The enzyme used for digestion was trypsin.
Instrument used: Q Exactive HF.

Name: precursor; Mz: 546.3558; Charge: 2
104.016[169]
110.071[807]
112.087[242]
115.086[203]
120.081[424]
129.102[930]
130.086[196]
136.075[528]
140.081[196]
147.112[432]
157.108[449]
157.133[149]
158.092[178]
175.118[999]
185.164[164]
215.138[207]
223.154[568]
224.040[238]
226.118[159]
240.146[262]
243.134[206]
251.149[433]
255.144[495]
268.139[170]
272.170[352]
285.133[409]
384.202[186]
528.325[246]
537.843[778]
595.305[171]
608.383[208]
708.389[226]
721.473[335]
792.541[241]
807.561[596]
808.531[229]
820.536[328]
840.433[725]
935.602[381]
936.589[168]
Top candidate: RQPLLLVPR 99%
Calculated mass: 1090.6975 Da
Intensity explained: 36%
Cleavages seen: 5 of 8
Neutral mass: 1090.697 Da
Stretches of unproven order: Q2-L5
Peak annotations:
112.09 → imm. R-NH3
157.11 → y1-H2O+
158.09 → y1-NH3+
175.12 → y1+
255.14 → y2-NH3+
268.14 → b2-NH3+
272.17 → y2+
537.84 → parent-NH3++
608.38 → b5+
721.47 → b6+
792.54 → a7+
820.54 → b7+
935.60 → y8+